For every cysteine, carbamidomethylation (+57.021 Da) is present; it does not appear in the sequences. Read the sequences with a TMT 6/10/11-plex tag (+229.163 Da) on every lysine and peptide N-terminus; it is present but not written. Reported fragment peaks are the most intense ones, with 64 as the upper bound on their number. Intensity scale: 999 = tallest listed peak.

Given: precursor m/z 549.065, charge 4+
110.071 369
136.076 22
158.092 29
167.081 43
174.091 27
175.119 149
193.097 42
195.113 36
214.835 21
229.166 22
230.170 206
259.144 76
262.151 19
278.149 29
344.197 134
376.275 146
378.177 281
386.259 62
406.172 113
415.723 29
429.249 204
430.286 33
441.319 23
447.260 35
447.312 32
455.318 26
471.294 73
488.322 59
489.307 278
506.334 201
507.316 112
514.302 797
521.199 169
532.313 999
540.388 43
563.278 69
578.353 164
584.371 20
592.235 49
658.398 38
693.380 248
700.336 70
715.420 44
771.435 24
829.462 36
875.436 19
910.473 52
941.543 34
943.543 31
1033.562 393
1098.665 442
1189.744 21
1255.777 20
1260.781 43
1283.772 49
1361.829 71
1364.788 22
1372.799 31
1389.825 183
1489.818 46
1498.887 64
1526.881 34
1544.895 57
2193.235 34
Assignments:
110.071  immonium H
158.092  y1-NH3+
175.119  y1+
230.170  intact tag
430.286  b2+
563.278  y5+
658.398  b4+
700.336  y6+
715.420  b5+
829.462  b6+
910.473  y8+
1255.777  a8+
1283.772  b8+
1364.788  y10+
2193.235  precursor+
Proposed sequence: LSLDGNPKPIHGTTER - probable
Calculated monoisotopic mass: 2192.2319 Da
Cleavages seen: 8 of 15
Organism: Homo sapiens
Measured neutral mass: 2192.231 Da
Order taken from the database: L1-S2, L3-D4, P7-K8, P9-I10, G12-E15

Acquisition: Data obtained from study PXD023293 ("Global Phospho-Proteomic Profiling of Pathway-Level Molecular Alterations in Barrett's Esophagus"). The material is from Homo sapiens. Sample conditions: material: esophageal biopsy; multiplexed: Barrett's esophagus, paired adjacent normal and non-Barrett's control biopsies. The proteins underwent trypsin digestion. Analysis was carried out on Q Exactive HF-X. Fragments with a clear isotope pattern were recalculated as singly charged ions.